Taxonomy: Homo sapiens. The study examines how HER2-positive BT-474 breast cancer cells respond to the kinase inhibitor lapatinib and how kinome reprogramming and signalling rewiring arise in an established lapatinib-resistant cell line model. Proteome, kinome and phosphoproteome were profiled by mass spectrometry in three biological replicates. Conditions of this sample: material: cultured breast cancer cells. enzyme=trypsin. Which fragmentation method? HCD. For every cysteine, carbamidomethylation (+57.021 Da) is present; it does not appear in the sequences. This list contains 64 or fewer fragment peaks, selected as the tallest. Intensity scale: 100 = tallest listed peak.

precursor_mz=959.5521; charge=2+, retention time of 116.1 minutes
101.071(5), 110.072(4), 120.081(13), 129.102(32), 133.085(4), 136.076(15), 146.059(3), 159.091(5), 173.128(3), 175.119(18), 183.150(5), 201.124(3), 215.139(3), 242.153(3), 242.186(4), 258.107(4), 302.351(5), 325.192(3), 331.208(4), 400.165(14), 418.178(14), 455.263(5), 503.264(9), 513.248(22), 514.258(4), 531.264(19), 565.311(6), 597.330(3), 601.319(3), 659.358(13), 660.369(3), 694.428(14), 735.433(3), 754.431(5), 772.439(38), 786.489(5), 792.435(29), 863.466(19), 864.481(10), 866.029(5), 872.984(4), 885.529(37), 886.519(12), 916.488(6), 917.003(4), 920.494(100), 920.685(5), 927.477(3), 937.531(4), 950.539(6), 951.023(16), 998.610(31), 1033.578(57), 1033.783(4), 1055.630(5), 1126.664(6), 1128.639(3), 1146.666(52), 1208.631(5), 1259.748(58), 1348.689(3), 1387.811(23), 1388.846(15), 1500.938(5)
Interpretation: GMGTALKLLLGAGAVAYGVR (99%)
Modified residues: none | Elemental formula: C86H148N24O23S | Precursor mass error: +1.4 ppm | Matched intensity: 74% | Bonds covered: 12 of 19 | Protein: Prohibitin-2 (PHB2, Q99623) | Species: Homo sapiens | Stretches of unproven order: G1-T4, G13-V15, A16-Y17, G18-V19
Assigned peaks:
175.119,y1
331.208,y3
565.311,y5
792.435,y8
863.466,y9
920.494,y10
1033.578,y11
1146.666,y12
1259.748,y13
694.428,y14^2
1500.938,y15
786.489,y16^2
418.178,b5
531.264,b6
659.358,b7
772.439,b8
885.529,b9
998.610,b10
1055.630,b11
1126.664,b12
400.165,b5-18
513.248,b6-18
754.431,b8-18
503.264,a6
950.539,prec-18^2
951.023,prec-17^2
242.153,internal-LGA
242.186,internal-LK
136.076,Y immonium